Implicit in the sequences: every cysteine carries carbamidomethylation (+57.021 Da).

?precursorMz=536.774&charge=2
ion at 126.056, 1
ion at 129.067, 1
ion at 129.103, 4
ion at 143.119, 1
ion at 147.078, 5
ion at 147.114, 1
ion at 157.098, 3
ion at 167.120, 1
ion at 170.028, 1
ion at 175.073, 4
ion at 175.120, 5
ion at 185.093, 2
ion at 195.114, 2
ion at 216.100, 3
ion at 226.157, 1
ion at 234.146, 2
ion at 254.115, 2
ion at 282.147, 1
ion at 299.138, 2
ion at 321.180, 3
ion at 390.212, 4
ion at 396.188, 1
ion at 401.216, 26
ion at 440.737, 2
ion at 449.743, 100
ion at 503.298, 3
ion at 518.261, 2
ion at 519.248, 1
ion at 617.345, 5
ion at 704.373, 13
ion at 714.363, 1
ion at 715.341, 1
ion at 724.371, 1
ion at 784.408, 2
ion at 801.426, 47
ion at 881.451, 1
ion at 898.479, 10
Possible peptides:
- SSPPSNLSQR, probability 99%
Molecular formula: C43H73N15O17
Theoretical neutral mass: 1071.5309 Da
Matched intensity: 92%
Backbone bonds with an ion: 7 of 9
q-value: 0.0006
Source protein: Protein PRRC2C-like (LOC113493000, A0A7E5VE28)
Protein positions: 757-766
Taxon: Trichoplusia ni
Order not shown by the fragments: S8-Q9
Annotation:
ion	m/z
y8 2+	449.743
y7	801.426
y7 2+	401.216
y6	704.373
y8	898.479
a2	147.078
y5	617.345
y1	175.120
b2	175.073
y3	390.212
int(SQ)	216.100
int(SP-CO)	157.098
y4	503.298
int(SP)	185.093
y8-H2O 2+	440.737
b3-H2O	254.115
y7-NH3	784.408
int(PSN)	299.138
int(PP)	195.114
int(PPSN)	396.188
int(PP-CO)	167.120
int(SPP)	282.147
y8-NH3	881.451

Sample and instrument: Sample organism: Trichoplusia ni. The protein sample was treated with trypsin for digestion. Acquired on Orbitrap Exploris 480 with HCD.